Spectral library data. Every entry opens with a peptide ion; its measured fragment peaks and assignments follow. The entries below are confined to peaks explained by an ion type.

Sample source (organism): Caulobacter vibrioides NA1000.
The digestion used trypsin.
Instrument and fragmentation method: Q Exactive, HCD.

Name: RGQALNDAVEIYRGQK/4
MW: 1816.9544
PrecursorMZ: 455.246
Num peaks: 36
129.102 15 y1-H2O
130.086 7 y1-NH3
136.075 6 immonium Y
143.117 9 internal-AV-CO
147.112 9 y1
159.076 4 internal-DA-CO
171.112 5 internal-AV
187.071 5 internal-DA
201.123 4 internal-VE-CO
229.118 5 internal-VE
230.077 17 internal-ND
301.114 16 internal-NDA
314.191 5 a3
342.187 26 b3
382.723 6 y6 2+
385.230 35 a4
396.198 5 b4-NH3
413.224 100 b4
438.239 4 y7-H2O 2+
447.247 13 y7 2+
496.779 16 y8 2+
498.316 12 a5
526.308 18 b5
532.299 11 y9 2+
589.808 9 y10 2+
638.318 6 y11-NH3 2+
638.815 8 y11-NH3 2+ M+1
640.348 5 b6
646.832 14 y11 2+
651.355 18 y5
738.357 4 b7-NH3
755.377 6 b7
764.440 16 y6
875.473 4 y7-H2O
893.481 32 y7
992.554 10 y8
Confidence: 99%

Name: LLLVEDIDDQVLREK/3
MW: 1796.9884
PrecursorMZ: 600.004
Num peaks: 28
129.102 14 y1-H2O
147.112 6 y1
185.164 29 internal-LV-CO
199.180 100 a2
201.123 15 internal-VE-CO
213.159 21 internal-LV
227.175 74 b2
229.118 7 internal-VE
244.090 4 internal-DQ
340.258 6 b3
344.144 9 internal-VED
432.254 15 y3
457.226 5 internal-LVED
545.336 16 y4
558.303 6 y9 2+
615.820 17 y10 2+
644.399 5 y5
671.333 7 y11-H2O 2+
680.340 41 y11 2+
729.871 40 y12 2+
772.467 21 y6
786.417 78 y13 2+
842.955 14 y14 2+
887.492 20 y7
1002.522 32 y8
1115.599 5 y9
1230.622 14 y10
1359.665 14 y11
Confidence: 99%